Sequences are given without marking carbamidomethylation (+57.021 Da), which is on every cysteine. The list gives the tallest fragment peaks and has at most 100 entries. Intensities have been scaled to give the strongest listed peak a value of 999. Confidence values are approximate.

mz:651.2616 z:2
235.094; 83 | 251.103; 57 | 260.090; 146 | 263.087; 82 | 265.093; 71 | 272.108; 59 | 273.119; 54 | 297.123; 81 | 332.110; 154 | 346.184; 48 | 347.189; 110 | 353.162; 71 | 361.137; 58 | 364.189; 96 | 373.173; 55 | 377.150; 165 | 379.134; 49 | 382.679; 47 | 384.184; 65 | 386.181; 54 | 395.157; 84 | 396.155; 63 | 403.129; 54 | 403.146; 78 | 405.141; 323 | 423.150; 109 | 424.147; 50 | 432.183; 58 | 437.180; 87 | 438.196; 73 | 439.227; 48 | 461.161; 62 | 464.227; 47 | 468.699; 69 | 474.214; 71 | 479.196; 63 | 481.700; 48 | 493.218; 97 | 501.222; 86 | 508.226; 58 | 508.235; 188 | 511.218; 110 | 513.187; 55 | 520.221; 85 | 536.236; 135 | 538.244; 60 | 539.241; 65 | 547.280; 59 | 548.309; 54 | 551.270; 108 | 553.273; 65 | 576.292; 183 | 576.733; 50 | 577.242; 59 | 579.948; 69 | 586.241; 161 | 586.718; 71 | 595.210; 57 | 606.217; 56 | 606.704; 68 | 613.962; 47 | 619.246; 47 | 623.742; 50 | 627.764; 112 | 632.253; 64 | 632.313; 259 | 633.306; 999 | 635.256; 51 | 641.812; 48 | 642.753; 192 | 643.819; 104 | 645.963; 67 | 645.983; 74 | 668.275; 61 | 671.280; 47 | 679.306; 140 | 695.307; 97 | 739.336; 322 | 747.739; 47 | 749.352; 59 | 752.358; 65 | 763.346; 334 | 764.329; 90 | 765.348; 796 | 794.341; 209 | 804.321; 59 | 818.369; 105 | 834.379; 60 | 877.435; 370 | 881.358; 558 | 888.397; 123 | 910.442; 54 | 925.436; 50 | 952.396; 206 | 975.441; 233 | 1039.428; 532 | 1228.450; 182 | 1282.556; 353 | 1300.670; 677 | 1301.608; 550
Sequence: MMSASDELM[+15.9949]DR (99%)
Intensity explained: 21%; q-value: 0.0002; From protein: Tyrosine--tRNA ligase (Amuc_0140, B2ULU0); Position in protein: 247-257; Taxon: Akkermansia muciniphila; Residues whose order the peaks leave open: E7-L8, M9-R11
Marked peaks: 881.358 is y7, 1039.428 is y9, 794.341 is y6, 952.396 is y8, 642.753 is prec-17(2+), 332.110 is b3-18, 679.306 is y5, 888.397 is y8-64, 511.218 is y9-18(2+), 437.180 is y3, 520.221 is y9(2+), 235.094 is a2, 263.087 is b2, 403.146 is b4-18, 432.183 is y7-18(2+), 273.119 is y2-17, 576.733 is y10-18(2+)
Probable second peptide in the scan: GDSYIMGSAANGR (2+, m/z 649.79): 346.184 is y3, 423.150 is b4, 536.236 is b5, 763.346 is y8

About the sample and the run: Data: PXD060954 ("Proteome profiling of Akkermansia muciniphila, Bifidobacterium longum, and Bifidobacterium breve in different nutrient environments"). organism=Akkermansia muciniphila ATCC BAA-835. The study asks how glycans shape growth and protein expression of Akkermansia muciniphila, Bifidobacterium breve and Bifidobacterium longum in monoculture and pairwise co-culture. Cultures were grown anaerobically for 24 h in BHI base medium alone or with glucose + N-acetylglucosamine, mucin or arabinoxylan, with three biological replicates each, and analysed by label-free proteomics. The sample: strain: ATCC BAA-835; treatment: monoculture; medium: BHI base medium; material: cell pellet; time: 24 h. Proteins were proteolysed with trypsin. Instrument: timsTOF Pro.